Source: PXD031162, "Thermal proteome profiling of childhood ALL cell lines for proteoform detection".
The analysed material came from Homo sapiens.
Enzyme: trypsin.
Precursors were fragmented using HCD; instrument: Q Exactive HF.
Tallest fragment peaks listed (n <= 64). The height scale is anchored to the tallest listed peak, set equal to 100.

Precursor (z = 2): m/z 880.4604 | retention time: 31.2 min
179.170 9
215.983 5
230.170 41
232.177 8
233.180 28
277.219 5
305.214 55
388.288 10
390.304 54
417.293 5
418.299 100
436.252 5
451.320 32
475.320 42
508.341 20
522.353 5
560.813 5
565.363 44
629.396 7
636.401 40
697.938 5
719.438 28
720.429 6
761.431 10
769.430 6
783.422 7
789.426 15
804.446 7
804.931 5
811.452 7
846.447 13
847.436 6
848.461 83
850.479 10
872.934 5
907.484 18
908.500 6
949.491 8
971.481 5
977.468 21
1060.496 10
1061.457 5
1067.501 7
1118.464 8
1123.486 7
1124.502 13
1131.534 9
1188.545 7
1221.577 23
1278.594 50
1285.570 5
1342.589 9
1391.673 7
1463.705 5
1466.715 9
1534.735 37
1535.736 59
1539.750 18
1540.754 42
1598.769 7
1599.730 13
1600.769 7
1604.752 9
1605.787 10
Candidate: (+304.21)-LGPGC(+57.02)GMM(+15.99)AGGK(+304.21) (confidence 70%) / (+304.21)-LGPGC(+57.02)GM(+15.99)MAGGK(+304.21) (confidence 30%)
Protein match: Elongator complex protein 4 (ELP4, Q96EB1)
Taxon: Homo sapiens
Observed mass: 1758.906 Da
Annotated peaks under the best match:
- whole tag, 305.214
- a1, 390.304
- b1, 418.299
- y1, 451.320
- b2, 475.320
- y2, 508.341
- y3, 565.363
- b4, 629.396
- y4, 636.401
- y5-64, 719.438
- a5, 761.431
- b5, 789.426
- b6, 846.447
- precursor-64(2+), 848.461
- y6-64, 850.479
- y8, 1131.534
- y9, 1188.545